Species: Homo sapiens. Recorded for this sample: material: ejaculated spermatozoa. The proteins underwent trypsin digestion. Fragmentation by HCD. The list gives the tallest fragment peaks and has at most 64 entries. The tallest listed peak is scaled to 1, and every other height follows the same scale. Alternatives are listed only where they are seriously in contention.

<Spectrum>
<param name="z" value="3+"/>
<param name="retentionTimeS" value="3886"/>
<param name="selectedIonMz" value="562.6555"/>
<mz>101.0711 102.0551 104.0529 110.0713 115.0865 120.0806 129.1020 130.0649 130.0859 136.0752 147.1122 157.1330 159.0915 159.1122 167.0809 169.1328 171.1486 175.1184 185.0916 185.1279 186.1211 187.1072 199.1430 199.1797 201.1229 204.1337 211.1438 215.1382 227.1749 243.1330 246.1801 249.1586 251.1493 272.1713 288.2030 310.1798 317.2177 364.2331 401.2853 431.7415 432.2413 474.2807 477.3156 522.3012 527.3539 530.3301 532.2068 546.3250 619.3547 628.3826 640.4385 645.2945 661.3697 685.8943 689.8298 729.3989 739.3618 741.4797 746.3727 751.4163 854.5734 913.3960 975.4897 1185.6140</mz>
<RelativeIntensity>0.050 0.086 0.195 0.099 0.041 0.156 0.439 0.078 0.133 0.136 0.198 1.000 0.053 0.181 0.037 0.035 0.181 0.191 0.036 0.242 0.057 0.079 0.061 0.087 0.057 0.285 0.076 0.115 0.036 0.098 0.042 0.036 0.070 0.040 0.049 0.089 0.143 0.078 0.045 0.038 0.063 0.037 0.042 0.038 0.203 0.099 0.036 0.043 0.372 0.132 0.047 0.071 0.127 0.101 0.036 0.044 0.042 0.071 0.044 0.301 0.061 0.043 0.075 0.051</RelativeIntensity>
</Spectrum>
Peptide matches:
1. AIMDSGEKLTLPLIGK	firm
Formula: C75H132N18O23S | Calculated mass: 1684.9433 Da | Mass error: +0.8 ppm | Explained intensity: 58% | Protein match: Sperm-associated antigen 17 (SPAG17, Q6Q759) | Protein positions: 112-127 | Taxon: Homo sapiens | Residues whose order the peaks leave open: A1-I2, S5-K8, P12-L13
Identified fragments: imm(E) (102.0551), imm(M) (104.0529), y1-H2O (129.1020), y1-NH3 (130.0859), y1 (147.1122), a2 (157.1330), y3++ (159.1122), b2 (185.1279), y2-H2O (186.1211), y2-NH3 (187.1072), internal LI-CO (199.1797), y2 (204.1337), internal LP (211.1438), internal LT (215.1382), internal LI (227.1749), y3 (317.2177), y5 (527.3539), y12++ (628.3826), y6 (640.4385), y13++ (685.8943), y7 (741.4797), y14++ (751.4163), y8 (854.5734)